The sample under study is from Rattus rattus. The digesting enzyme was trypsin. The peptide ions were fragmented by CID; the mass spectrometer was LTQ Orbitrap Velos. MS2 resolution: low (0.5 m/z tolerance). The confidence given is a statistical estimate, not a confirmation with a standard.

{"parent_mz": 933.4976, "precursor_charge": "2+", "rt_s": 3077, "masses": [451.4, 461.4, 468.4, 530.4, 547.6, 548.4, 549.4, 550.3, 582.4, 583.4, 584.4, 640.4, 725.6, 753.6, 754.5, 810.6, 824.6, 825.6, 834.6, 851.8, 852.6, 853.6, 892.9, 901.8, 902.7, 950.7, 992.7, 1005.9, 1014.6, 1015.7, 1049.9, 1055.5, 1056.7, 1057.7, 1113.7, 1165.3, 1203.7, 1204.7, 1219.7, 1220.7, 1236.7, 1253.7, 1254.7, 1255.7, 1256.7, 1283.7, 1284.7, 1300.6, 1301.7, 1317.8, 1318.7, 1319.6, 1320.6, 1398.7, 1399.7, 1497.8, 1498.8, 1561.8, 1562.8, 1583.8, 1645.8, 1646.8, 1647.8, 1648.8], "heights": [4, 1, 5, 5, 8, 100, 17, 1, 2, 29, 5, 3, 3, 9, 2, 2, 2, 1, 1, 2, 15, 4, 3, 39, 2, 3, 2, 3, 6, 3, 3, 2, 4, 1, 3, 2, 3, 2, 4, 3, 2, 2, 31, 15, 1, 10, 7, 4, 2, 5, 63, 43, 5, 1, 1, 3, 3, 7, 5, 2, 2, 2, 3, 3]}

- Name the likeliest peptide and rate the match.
  [iTRAQ8plex]-YDGLVGM[Oxidation]FDPK[iTRAQ8plex], probability 0.99

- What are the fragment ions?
  548.4 (y2+), 1318.7 (b9+), 1319.6 (b9+ M+1), 583.4 (b2+), 549.4 (y2+ M+1), 852.6 (b5+), 1283.7 (y9+), 753.6 (b4+), 1284.7 (y9+ M+1), 1014.6 (y6+), 468.4 (b1+), 530.4 (y2-H2O+), 584.4 (b2+ M+1), 853.6 (b5+ M+1), 451.4 (y1+), 1300.6 (b9-H2O+), 1056.7 (b7+), 725.6 (a4+), 1203.7 (b8+), 1113.7 (y7+), 640.4 (b3+), 1015.7 (y6+ M+1), 1301.7 (b9-H2O+ M+1), 754.5 (b4+ M+1), 810.6 (y4+), 1204.7 (b8+ M+1), 1057.7 (b7+ M+1), 834.6 (b5-H2O+)

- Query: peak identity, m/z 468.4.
  It is b1+ at m/z 468.4: the first residue (Y), charge 1+.

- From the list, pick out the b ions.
  b1, b2, b3, b4, b5, b7, b8 and b9.

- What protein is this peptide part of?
  Histidine--tRNA ligase, cytoplasmic (Hars1, Q4QQV4, Rattus norvegicus), residues 363 to 373.